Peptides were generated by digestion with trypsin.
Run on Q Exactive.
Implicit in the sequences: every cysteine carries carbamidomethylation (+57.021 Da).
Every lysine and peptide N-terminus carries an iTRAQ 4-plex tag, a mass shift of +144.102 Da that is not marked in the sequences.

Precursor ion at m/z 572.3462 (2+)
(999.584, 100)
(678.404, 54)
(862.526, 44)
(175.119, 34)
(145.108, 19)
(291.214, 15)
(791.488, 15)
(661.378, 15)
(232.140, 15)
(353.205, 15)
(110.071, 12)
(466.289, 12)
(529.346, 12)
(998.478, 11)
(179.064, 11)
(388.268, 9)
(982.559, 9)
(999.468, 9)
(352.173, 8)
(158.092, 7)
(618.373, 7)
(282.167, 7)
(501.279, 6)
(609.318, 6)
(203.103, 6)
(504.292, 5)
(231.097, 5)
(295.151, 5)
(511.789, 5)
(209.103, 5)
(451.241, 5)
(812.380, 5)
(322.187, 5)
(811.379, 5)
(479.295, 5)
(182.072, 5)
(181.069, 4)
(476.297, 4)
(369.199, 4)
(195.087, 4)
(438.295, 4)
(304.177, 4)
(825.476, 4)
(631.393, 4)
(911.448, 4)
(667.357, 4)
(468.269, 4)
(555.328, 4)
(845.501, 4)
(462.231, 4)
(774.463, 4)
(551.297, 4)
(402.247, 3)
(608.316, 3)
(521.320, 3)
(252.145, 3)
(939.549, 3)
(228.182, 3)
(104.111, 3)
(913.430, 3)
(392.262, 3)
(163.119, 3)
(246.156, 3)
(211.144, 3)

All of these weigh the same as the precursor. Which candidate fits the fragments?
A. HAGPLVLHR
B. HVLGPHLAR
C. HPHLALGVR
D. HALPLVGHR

Answer: D

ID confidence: near certain, 99%
Marked peaks: 110.071: imm. H | 145.108: intact tag | 158.092: y1-NH3 | 175.119: y1 | 195.087: GH internal | 211.144: LP internal | 282.167: b1 | 295.151: y2-NH3 | 352.173: y3-NH3 | 353.205: b2 | 369.199: y3 | 438.295: a3 | 451.241: y4-NH3 | 466.289: b3 | 468.269: y4 | 504.292: PLVGH internal | 661.378: y6-NH3 | 678.404: y6 | 774.463: y7-NH3 | 791.488: y7 | 845.501: y8-NH3 | 862.526: y8